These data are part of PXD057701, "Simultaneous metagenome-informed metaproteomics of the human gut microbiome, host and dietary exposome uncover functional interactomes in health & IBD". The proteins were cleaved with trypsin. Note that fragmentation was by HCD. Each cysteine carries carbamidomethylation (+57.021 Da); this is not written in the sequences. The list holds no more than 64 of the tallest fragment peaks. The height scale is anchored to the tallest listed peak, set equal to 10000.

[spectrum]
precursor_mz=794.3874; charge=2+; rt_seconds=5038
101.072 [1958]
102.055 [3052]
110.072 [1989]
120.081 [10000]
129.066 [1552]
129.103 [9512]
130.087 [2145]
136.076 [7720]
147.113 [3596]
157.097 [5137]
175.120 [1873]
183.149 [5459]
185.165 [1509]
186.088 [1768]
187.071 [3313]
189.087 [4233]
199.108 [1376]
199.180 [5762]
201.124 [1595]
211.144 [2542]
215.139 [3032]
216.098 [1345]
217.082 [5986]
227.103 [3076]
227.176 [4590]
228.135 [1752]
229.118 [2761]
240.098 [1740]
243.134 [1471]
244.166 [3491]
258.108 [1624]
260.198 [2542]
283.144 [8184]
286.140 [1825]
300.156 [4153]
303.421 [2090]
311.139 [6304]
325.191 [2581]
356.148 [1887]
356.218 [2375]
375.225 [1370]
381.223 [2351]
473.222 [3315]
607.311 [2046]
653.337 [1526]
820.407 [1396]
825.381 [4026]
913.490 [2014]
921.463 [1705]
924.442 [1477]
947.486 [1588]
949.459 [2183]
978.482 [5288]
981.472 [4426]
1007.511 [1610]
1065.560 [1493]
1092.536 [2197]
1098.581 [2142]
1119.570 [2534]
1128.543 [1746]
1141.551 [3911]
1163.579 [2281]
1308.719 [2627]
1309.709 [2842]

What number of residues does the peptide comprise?
14 residues.

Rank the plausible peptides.
1. GELFYGTCAGPFLR: confident

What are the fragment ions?
102.055: imm. E, 120.081: imm. F, 136.076: imm. Y, 175.120: y(1), 187.071: b(2), 300.156: b(3), 820.407: y(7), 921.463: y(8), 978.482: y(9), 1141.551: y(10)

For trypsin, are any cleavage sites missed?
Count: 0.

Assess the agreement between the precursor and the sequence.
That is an error of +3.2 ppm, since the calculated m/z is 794.3849.

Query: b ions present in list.
b2 and b3.